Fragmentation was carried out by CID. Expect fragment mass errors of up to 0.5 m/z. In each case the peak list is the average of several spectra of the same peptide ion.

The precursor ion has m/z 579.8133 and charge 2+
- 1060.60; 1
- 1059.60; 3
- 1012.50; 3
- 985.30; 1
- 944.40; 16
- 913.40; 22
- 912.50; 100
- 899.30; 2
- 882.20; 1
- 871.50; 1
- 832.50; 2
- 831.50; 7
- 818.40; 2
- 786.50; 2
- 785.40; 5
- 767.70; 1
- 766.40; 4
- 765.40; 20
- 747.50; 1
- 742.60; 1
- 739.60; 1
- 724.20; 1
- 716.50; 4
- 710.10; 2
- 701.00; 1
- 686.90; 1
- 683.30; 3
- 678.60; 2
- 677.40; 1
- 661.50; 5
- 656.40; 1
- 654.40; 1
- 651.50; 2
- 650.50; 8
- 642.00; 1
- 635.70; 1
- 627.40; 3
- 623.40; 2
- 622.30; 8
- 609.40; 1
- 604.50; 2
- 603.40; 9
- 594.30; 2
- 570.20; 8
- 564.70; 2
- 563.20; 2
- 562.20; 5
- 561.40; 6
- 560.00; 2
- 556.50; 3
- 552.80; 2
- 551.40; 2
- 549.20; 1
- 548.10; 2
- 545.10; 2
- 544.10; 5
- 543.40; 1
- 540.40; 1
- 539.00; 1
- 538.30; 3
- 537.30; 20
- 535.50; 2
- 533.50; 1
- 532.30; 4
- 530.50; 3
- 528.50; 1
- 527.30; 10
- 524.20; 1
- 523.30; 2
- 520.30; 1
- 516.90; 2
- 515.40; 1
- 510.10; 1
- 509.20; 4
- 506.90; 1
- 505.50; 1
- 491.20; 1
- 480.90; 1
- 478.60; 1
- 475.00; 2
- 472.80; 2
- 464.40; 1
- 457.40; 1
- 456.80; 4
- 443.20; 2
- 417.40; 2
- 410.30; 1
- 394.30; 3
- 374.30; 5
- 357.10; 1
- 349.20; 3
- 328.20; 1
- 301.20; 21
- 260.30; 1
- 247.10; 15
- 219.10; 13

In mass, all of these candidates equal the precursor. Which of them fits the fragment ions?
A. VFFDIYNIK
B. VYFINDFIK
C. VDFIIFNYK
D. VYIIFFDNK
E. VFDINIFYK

Option A: VFFDIYNIK. A count of matched b and y ions gives 16 for A, 7 for B, 6 for C, 4 for D and 9 for E.

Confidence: confident, 99%
Peak assignments:
y3: 374.30
y4: 537.30
y5: 650.50
y6: 765.40
y7: 912.50
y7^2: 456.80
y8: 1059.60
y8^2: 530.50
b2: 247.10
b3: 394.30
b4: 509.20
b5: 622.30
b6: 785.40
b8: 1012.50
a2: 219.10
a5: 594.30
b4+i: 510.10
y4+i: 538.30
b5+i: 623.40
y5+i: 651.50
y6+i: 766.40
b6+i: 786.50
y7+i: 913.40
y8+i: 1060.60